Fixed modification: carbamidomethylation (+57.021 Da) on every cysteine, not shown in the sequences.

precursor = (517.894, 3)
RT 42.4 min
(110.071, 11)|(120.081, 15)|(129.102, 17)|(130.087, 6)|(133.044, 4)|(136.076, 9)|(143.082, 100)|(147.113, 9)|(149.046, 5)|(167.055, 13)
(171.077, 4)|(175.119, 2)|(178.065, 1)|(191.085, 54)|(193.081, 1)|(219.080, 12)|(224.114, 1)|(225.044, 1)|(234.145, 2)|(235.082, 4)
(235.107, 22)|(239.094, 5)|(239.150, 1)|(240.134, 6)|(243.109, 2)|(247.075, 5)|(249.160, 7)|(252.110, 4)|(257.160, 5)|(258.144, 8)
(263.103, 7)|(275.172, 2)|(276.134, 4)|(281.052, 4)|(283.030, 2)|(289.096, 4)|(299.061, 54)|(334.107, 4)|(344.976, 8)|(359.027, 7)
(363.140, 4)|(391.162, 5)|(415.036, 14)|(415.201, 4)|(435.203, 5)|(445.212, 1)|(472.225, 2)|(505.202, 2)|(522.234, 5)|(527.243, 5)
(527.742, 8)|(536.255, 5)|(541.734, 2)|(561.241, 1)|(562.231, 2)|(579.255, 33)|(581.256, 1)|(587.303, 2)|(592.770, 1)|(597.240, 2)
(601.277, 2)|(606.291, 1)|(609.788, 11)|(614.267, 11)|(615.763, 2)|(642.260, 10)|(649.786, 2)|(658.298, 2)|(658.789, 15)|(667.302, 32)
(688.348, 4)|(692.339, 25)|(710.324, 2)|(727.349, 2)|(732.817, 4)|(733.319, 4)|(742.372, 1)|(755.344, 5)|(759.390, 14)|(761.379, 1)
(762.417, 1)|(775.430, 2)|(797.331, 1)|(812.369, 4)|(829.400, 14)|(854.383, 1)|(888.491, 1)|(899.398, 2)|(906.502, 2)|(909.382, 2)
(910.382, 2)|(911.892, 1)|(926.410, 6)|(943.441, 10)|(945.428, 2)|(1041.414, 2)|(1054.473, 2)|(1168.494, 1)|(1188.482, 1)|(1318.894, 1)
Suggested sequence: SMDFQNHLGSCQK (confidence 99%)
Mods: only the fixed ones
Chemical formula: C63H98N20O22S2
Share of listed intensity explained: 54%
Protein match: Epidermal growth factor receptor (EGFR, P00533)
Residues: 177-189
Taxon: Homo sapiens
Order not fixed by the main ion series: none
Ion assignments:
m/z 110.071: imm. H
m/z 120.081: imm. F
m/z 129.102: y1-H2O
m/z 130.087: y1-NH3
m/z 133.044: imm. C(cam)
m/z 147.113: y1
m/z 191.085: a2
m/z 219.080: b2
m/z 224.114: NH-CO internal
m/z 235.107: DF-CO internal
m/z 243.109: QN internal
m/z 247.075: MD internal
m/z 252.110: NH internal
m/z 257.160: y2-H2O
m/z 258.144: y2-NH3
m/z 263.103: DF internal
m/z 275.172: y2
m/z 276.134: FQ internal
m/z 289.096: CQ internal
m/z 334.107: b3
m/z 391.162: DFQ internal
m/z 415.201: y7^2+
m/z 435.203: y3
m/z 472.225: y8^2+
m/z 505.202: DFQN internal
m/z 522.234: y4
m/z 527.243: y9-H2O^2+
m/z 527.742: y9-NH3^2+
m/z 536.255: y9^2+
m/z 561.241: y5-H2O
m/z 562.231: y5-NH3
m/z 579.255: y5
m/z 601.277: y10-NH3^2+
m/z 609.788: y10^2+
m/z 658.298: y11-H2O^2+
m/z 658.789: y11-NH3^2+
m/z 667.302: y11^2+
m/z 692.339: y6
m/z 732.817: y12^2+
m/z 733.319: y12^2+ 13C
m/z 812.369: y7-NH3
m/z 829.400: y7
m/z 926.410: y8-NH3
m/z 943.441: y8
m/z 1054.473: y9-NH3

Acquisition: The sample analysed here came from Homo sapiens. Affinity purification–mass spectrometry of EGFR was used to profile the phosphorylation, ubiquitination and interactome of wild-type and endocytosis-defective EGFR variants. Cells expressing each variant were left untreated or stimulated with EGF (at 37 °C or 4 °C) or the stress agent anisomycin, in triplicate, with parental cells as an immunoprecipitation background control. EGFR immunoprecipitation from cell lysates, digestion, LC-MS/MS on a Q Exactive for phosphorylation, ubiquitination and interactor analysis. Experimental condition: material: cells; genotype: EGFR T1041A; treatment: EGF; extract: EGFR immunoprecipitate; method: AP-MS, Q Exactive. The fragments were produced by HCD.